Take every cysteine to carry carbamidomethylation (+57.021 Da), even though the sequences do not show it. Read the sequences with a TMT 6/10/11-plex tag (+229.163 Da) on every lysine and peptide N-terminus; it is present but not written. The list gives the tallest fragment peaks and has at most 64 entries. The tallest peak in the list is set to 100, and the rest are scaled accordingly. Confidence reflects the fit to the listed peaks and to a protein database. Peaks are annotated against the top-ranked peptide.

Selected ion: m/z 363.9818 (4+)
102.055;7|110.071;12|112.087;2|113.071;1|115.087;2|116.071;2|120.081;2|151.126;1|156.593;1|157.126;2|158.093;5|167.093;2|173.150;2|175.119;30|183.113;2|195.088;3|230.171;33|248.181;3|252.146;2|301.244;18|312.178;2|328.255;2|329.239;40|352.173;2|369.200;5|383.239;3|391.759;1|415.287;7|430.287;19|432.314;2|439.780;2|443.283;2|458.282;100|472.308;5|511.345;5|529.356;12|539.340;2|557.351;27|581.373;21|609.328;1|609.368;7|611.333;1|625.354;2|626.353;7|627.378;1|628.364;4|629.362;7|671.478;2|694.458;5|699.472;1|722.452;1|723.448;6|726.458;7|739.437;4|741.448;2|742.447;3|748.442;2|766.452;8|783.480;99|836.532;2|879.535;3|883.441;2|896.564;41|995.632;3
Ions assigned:
b(2) 458.282
y(5) 783.480
y(6) 896.564
b(1) 329.239
whole tag 230.171
y(1) 175.119
b(3) 557.351
a(2) 430.287
a(1) 301.244
imm H 110.071
a(3) 529.356
y(5)-17 766.452
int(GKGH) 609.368
imm E 102.055
y(4) 726.458
int(GK) 415.287
y(3) 369.200
int(GKG) 472.308
y(1)-17 158.093
y(7) 995.632
y(6)-17 879.535
int(GH) 195.088
y(2) 312.178
int(GH-28) 167.093
imm R-17 112.087
b(3)-18 539.340
y(3)-17 352.173
y(2)^2 156.593
First choice: VEVIGKGHR (confidence 0.99)
Modifications: only the fixed ones; Elemental formula: C59[13C]8H115N17[15N]2O16; Monoisotopic mass: 1451.8978 Da; Precursor error: +0.2 ppm; Intensity explained: 82%; Backbone bonds with an ion: 8 of 8; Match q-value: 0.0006; From protein: Dynactin subunit 1 (DCTN1, Q14203)

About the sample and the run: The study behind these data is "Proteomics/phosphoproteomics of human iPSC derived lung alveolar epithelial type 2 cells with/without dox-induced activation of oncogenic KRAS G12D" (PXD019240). Sample source (organism): Homo sapiens. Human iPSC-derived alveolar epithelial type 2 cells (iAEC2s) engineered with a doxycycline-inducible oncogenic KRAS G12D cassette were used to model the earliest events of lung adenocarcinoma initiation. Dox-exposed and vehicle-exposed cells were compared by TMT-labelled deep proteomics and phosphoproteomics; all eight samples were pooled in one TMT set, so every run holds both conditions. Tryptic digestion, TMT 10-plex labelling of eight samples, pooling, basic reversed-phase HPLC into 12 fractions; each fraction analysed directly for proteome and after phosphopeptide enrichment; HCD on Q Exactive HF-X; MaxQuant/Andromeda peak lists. The sample: strain: iPSC line with NKX2-1 GFP and SFTPC tdTomato reporters; material: iPSC-derived alveolar epithelial type 2 cells; genotype: doxycycline-inducible KRAS G12D in AAVS1; extract: whole proteome; tmt mix: doxycycline vs vehicle. Digested with trypsin. For these measurements the instrument was Q Exactive HF-X. The peak lists were processed by MaxQuant, which moves fragments of known charge to their 1+ m/z.